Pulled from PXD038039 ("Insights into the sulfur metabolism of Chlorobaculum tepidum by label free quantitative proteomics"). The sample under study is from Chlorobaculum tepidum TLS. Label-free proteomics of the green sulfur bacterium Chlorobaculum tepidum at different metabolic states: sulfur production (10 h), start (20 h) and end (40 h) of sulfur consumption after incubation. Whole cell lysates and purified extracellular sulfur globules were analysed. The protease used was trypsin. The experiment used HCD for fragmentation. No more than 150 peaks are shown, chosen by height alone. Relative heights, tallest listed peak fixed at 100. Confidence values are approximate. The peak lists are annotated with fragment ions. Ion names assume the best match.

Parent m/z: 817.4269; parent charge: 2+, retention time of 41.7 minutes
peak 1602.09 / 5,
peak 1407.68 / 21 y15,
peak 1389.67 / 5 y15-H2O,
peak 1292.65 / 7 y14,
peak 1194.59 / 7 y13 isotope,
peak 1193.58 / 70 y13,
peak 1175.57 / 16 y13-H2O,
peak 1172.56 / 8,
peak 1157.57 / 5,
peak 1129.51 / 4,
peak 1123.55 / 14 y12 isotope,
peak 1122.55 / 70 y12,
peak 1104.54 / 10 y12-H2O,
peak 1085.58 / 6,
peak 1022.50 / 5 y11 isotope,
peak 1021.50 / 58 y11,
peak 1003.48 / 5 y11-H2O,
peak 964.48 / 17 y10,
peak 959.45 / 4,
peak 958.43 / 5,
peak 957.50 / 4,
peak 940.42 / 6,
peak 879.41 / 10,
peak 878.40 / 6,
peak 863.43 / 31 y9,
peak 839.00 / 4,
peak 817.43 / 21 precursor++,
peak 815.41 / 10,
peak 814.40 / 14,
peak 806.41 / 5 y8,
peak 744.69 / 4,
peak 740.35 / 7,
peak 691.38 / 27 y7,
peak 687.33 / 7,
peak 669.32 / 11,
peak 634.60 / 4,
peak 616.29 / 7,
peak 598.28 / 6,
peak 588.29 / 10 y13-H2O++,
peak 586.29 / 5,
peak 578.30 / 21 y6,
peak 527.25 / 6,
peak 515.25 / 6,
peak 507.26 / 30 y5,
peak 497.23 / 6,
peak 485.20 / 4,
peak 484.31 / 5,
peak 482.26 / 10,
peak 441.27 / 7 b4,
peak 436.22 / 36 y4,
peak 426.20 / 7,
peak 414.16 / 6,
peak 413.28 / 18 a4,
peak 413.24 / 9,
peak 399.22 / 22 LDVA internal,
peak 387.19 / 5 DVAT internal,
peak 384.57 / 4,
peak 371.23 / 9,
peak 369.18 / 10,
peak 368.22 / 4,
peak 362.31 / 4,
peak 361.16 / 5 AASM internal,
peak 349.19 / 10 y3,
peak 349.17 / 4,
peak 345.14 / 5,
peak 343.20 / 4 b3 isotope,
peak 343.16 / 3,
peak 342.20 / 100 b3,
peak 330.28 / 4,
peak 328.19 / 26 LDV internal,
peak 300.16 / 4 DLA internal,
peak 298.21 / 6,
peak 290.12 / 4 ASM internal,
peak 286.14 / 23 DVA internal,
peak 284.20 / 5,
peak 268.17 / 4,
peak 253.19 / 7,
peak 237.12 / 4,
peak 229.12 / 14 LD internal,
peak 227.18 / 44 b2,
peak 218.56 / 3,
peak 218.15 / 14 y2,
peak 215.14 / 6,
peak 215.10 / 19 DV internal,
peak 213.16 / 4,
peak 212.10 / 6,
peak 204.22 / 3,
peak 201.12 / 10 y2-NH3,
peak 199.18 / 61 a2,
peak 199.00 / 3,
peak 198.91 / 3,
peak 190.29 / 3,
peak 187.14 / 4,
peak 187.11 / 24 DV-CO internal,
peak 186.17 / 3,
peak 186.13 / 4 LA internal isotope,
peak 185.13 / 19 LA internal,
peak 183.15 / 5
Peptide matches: {"ILDVATGTGDLAASMAK": "99%"}
Molecular formula: C69H120N18O25S
Explained intensity: 74%
Backbone bonds with an ion: 14 of 16
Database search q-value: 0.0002
Protein match: Demethylmenaquinone methyltransferase (menG, Q8KF69)
Protein positions: 67-83
Protein's organism: Chlorobaculum tepidum